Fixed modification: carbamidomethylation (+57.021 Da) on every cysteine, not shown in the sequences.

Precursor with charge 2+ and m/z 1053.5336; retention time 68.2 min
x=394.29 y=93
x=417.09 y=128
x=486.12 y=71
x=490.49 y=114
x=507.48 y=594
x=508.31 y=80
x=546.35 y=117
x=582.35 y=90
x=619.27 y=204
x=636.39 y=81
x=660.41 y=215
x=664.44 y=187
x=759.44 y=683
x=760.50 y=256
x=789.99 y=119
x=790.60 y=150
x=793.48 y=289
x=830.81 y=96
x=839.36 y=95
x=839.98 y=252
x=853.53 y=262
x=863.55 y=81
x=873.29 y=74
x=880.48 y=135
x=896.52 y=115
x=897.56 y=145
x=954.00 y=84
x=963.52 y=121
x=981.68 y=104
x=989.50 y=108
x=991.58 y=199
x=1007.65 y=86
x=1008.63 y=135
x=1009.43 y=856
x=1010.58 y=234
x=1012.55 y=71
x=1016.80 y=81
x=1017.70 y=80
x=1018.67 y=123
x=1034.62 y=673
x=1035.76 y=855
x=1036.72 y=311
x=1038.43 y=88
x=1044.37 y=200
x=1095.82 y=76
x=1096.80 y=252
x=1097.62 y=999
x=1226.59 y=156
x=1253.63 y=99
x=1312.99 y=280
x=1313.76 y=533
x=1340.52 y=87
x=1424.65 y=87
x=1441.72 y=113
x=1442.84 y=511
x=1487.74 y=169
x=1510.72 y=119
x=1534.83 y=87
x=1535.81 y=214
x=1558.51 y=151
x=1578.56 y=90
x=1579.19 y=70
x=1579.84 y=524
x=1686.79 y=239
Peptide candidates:
* GAALDVHESEPFSFAQGPLK[+6.0201] (confidence 0.99)
Modifications: a heavy SILAC label on K20
Elemental formula: C89[13C]6H142N24O30
Calculated monoisotopic mass: 2105.0525 Da
Explained intensity: 45%
Bond coverage: 13 of 19
Protein match: C-terminal-binding protein 2 (Ctbp2, P56546)
Residues: 292-311
Precursor neutral mass: 2105.053 Da
Peak labels:
y10	1097.62
b10	1009.43
y12	1313.76
y14	1579.84
y13	1442.84
b8	793.48
y8	853.53
y15++	839.98
b16	1686.79
b10 M+1	1010.58
b10-H2O	991.58
b7	664.44
b14	1487.74
y11	1226.59
y14++	790.60
y16++	897.56
b9	880.48
y18++	989.50
b12	1253.63
b13	1340.52
y17++	954.00
a7	636.39

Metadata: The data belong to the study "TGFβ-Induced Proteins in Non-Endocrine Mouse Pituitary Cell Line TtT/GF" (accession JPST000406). Material from Mus musculus was analysed. Conditions of this sample: strain: TtT/GF; material: cultured cells; silac mix: vehicle (light) and SB431542 TGFβ receptor I inhibitor (heavy); fraction: fraction 5. Proteolysis: trypsin. Data acquired on LTQ Orbitrap. Low-resolution MS/MS; allow 0.5 m/z on fragment masses.